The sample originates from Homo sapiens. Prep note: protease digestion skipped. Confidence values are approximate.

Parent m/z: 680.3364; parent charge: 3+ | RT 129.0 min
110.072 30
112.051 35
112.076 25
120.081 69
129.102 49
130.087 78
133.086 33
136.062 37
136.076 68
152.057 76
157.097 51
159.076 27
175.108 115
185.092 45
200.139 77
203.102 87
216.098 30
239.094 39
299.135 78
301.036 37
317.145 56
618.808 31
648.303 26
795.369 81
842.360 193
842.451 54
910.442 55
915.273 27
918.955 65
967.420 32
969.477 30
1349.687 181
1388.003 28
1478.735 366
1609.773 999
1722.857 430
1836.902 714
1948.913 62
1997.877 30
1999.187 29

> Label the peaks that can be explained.
| m/z | ion |
|---|---|
| 648.303 | y_6 |
| 795.369 | y_7 |
| 967.420 | y_9 |
| 618.808 | y_11(2+) |
| 1349.687 | y_12 |
| 1609.773 | y_14 |
| 1722.857 | y_15 |
| 1836.902 | y_16 |
| 918.955 | y_16(2+) |
| 969.477 | y_17(2+) |
| 203.102 | b_2 |
| 317.145 | b_3 |
| 1478.735 | b_13 |
| 910.442 | y_16-NH3(2+) |
| 185.092 | b_2-H2O |
| 299.135 | b_3-H2O |
| 175.108 | a_2 |
| 159.076 | SA internal |
| 216.098 | TN internal |
| 120.081 | Imm-F |

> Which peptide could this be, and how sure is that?
TTNIMEILRGDFSSANNR, high

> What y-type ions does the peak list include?
y6, y7, y9, y11, y12, y14, y15, y16 and y17.